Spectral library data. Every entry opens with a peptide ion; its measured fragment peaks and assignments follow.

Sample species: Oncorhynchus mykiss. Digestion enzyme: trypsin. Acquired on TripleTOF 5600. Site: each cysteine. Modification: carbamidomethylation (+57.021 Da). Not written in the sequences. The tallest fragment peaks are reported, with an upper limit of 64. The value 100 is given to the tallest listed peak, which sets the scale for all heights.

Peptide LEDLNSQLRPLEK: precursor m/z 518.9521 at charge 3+
207.029	7	?
211.101	2	?
213.104	2	?
215.141	17	a2
216.138	3	?
217.079	1	?
219.148	1	?
221.086	7	?
228.156	2	?
229.119	2	?
235.083	2	?
243.130	7	b2
258.153	3	?
265.020	2	?
281.051	100	?
326.174	2	?
326.966	15	?
340.186	4	PLE internal
341.016	14	?
358.159	4	b3
415.038	21	?
443.238	3	?
486.289	8	y4
496.263	2	?
503.110	8	?
553.279	4	?
599.358	4	y10 2+
629.290	8	?
642.372	3	?
649.762	3	?
650.244	3	?
682.363	3	?
712.381	5	y12-H2O 2+
755.474	6	y6
757.402	2	?
793.425	2	?
794.414	2	?
795.453	4	?
799.416	2	?
808.450	3	?
827.446	2	?
866.514	2	y7-NH3
883.537	5	y7
923.512	2	?
938.475	4	?
938.535	2	?
952.557	2	y8-H2O
956.507	4	?
970.569	10	y8
1051.593	2	?
1067.586	3	y9-NH3
1084.637	9	?
1085.601	2	?
1131.448	1	?
1138.609	1	?
1145.401	3	?
1148.637	1	?
1168.601	2	?
1184.630	3	?
1197.705	2	y10
1198.695	4	?
1312.720	24	y11
1326.490	4	?
1441.774	11	y12
P(correct): 99%